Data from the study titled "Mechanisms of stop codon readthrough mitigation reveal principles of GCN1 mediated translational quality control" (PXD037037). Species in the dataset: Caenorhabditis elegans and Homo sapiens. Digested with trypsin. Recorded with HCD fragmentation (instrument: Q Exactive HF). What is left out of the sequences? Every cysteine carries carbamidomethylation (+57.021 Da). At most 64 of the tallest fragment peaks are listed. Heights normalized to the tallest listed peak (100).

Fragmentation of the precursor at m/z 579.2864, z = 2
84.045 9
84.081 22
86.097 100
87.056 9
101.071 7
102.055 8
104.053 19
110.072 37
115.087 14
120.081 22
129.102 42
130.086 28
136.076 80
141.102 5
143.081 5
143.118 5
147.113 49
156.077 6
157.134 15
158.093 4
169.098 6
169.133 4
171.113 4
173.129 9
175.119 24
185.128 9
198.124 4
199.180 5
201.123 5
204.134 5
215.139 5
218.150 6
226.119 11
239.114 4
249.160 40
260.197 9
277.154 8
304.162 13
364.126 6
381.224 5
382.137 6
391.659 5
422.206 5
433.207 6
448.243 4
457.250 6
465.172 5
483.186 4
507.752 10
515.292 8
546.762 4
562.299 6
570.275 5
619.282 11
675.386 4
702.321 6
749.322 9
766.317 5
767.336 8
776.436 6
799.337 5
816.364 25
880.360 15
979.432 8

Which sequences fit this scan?
  EDHTLGNMLK (prob. 99%)

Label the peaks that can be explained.
86.097  Imm-L/I
147.113  y1
129.102  y1-H2O
110.072  Imm-H
130.086  y1-NH3
84.081  Imm-K-NH3
104.053  Imm-M
880.360  b8-H2O
749.322  b7-H2O
87.056  Imm-N
84.045  Imm-E-H2O
260.197  y2
767.336  b7
102.055  a1
776.436  y7
562.299  y5
382.137  b3
364.126  b3-H2O
457.250  y8^2
465.172  b4-H2O
570.275  p-H2O^2
675.386  y6
483.186  b4
448.243  y8-H2O^2

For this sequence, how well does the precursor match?
Theoretical m/z = 579.2846, thus error = +3.1 ppm.